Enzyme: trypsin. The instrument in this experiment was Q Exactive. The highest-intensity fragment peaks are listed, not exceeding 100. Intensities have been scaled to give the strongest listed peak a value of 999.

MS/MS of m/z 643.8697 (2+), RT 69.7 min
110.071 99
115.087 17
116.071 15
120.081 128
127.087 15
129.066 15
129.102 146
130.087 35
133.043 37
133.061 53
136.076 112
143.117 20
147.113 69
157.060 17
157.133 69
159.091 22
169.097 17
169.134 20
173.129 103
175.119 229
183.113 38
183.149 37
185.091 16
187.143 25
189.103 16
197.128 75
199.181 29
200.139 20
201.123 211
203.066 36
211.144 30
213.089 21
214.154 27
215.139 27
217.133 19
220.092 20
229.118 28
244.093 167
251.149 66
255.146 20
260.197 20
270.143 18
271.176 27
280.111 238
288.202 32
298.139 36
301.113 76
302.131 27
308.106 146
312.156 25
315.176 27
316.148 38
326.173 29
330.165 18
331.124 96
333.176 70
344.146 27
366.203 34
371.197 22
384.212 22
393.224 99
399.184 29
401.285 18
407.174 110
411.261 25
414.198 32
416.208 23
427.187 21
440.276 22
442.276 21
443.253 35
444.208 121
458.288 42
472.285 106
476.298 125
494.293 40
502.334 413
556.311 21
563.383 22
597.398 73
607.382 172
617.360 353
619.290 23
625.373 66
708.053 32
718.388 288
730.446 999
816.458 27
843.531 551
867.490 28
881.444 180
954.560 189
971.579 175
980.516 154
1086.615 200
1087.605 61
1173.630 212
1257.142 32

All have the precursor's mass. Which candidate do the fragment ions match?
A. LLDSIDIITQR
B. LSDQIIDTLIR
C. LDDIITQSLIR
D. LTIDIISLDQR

Answer: B
b and y ion matches: 2 for A, 12 for B, 6 for C and 5 for D.

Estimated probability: 99%
What each peak is: y6 at 730.446 | y7 at 843.531 | y4 at 502.334 | y5 at 617.360 | y1 at 175.119 | b2 at 201.123 | y9 at 1086.615 | y8-NH3 at 954.560 | y8 at 971.579 | internal DQ at 244.093 | b4 at 444.208 | a2 at 173.129 | internal SDQ at 331.124 | internal TL-H2O at 197.128 | b3 at 316.148 | b2-H2O at 183.113 | b3-H2O at 298.139 | internal SD at 203.066 | internal IIDT at 443.253 | y2 at 288.202 | internal ID at 229.118 | internal TL at 215.139 | y2-NH3 at 271.176 | internal IDT-H2O at 312.156 | internal TL-CO at 187.143 | b4-NH3 at 427.187 | y3 at 401.285 | internal IDT at 330.165